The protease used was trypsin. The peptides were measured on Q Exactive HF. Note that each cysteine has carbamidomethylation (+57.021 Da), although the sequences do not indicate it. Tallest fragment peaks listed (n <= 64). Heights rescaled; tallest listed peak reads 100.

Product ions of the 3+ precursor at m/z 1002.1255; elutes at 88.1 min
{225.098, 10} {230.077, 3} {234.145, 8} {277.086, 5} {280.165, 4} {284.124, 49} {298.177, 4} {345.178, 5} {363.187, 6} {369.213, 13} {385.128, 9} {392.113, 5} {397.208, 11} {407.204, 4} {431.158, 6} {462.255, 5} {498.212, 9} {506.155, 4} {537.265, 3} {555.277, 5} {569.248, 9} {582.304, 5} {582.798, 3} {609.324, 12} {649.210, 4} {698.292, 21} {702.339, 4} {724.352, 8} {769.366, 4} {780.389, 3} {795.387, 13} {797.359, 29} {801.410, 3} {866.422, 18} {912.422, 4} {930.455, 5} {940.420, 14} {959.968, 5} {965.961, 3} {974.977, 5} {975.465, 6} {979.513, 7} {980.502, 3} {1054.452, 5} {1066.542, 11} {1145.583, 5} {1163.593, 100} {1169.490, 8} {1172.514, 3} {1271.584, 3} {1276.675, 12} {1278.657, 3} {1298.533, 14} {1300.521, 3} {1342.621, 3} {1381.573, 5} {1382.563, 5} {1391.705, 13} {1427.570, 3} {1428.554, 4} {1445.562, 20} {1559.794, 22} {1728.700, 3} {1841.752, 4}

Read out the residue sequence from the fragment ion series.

The neutral mass of the precursor (m/z 1002.1255, 3+) is 3003.355 Da.

For the y series, read from the C-terminus and start from water plus a proton (19.018):
y2 234.145: +215.127 = a gap that could be K + S
y3 363.187: +129.042 = E
y4 462.255: +99.068 = V
y5 609.324: +147.069 = F
y6 724.352: +115.028 = D
y7 795.387: +71.035 = A
y8 866.422: +71.035 = A
y9 979.513: +113.091 = L/I
y10 1066.542: +87.029 = S
y11 1163.593: +97.051 = P
y12 1276.675: +113.082 = L/I
y13 1391.705: +115.030 = D
y15 1559.794: +168.089 = a gap that could be A + P
Gap between the last y ion and the whole peptide (MH+): 1444.57 = unidentified residues

b series, N-terminal end first, starting from the mass of a proton (1.007):
b2 225.098: +224.091 = a gap that could be H + S
b3 385.128: +160.030 = C(+57.02)
b4 498.212: +113.084 = L/I
b5 569.248: +71.036 = A
b6 698.292: +129.044 = E
b7 797.359: +99.067 = V
b8 940.420: +143.061 = E(+14.02)
b10 1169.490: +229.070 = a gap that could be D + N
b11 1298.533: +129.043 = E
b12 1445.562: +147.029 = M(+15.99)
b ion 1841.752: +396.190 = unidentified residues

Together the steps give [gap 224.091]CLAEVE[+14.0157][gap 229.070]EM[+15.9949][gap 168.089]DLPSLAADFVE[gap 215.127], with each open stretch written as its mass. Each L may be isoleucine.

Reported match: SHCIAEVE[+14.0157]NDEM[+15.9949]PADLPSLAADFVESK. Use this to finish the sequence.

224.091 Da is SH, whose residues add up to 224.091.
229.070 Da is ND, whose residues add up to 229.070.
168.089 Da is PA, whose residues add up to 168.090.
215.127 Da is SK, whose residues add up to 215.127.
The whole peptide comes to 3003.348 Da, against 3003.355 measured.

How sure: 90%
Peak labels: [(234.145, "y2+"), (363.187, "y3+"), (462.255, "y4+"), (609.324, "y5+"), (724.352, "y6+"), (795.387, "y7+"), (866.422, "y8+"), (979.513, "y9+"), (1066.542, "y10+"), (1163.593, "y11+"), (582.304, "y11++"), (1276.675, "y12+"), (1391.705, "y13+"), (1559.794, "y15+"), (225.098, "b2+"), (385.128, "b3+"), (498.212, "b4+"), (569.248, "b5+"), (698.292, "b6+"), (797.359, "b7+"), (940.420, "b8+"), (1169.490, "b10+"), (1298.533, "b11+"), (1445.562, "b12+"), (1841.752, "b16+"), (345.178, "y3-H2O+"), (1145.583, "y11-H2O+"), (1381.573, "b12-CH4SO+"), (769.366, "a7+"), (912.422, "a8+"), (230.077, "int ND"), (277.086, "int EM[+15.9949]"), (280.165, "int LPS-H2O"), (284.124, "int PAD"), (298.177, "int LPS"), (369.213, "int PSLA"), (392.113, "int DEM[+15.9949]"), (397.208, "int PADL"), (431.158, "int M[+15.9949]PAD"), (506.155, "int NDEM[+15.9949]"), (555.277, "int PSLAAD")]